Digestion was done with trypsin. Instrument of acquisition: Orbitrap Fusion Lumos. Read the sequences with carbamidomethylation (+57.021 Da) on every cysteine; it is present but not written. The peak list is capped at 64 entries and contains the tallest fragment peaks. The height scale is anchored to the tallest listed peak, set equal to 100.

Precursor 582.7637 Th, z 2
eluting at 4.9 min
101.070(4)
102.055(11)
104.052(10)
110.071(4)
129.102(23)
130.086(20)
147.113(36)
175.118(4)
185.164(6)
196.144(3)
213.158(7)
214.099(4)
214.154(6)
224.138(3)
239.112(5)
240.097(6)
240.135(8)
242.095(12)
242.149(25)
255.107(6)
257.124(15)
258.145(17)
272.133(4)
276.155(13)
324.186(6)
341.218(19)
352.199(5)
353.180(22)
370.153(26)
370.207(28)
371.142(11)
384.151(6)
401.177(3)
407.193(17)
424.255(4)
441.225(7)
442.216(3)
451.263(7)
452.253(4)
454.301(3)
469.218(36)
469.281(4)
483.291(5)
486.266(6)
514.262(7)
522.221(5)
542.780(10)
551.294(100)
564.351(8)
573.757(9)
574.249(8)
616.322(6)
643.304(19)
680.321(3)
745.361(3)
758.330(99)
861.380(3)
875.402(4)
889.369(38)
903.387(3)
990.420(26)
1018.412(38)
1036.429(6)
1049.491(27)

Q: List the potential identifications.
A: DRELEDMEK, probability 0.99

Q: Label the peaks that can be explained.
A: 102.055 imm. E; 104.052 imm. M; 129.102 y1-H2O; 130.086 y1-NH3; 147.113 y1; 255.107 b2-NH3; 258.145 y2-H2O; 272.133 b2; 276.155 y2; 384.151 b3-NH3; 401.177 b3; 407.193 y3; 486.266 a4; 514.262 b4; 522.221 y4; 573.757 p-H2O 2+; 574.249 p-NH3 2+; 643.304 b5; 758.330 b6; 861.380 a7; 889.369 b7; 990.420 a8; 1018.412 b8; 1049.491 y8

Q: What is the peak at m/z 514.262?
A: The m/z 514.262 peak is b4, meaning the first 4 residues (DREL), charge 1+.

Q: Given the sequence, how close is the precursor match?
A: The calculated value is m/z 582.7637, and the resulting error is 0.0 ppm.

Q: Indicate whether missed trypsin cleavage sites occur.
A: Uncut after R2; total 1.

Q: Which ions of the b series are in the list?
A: b2, b3, b4, b5, b6, b7 and b8.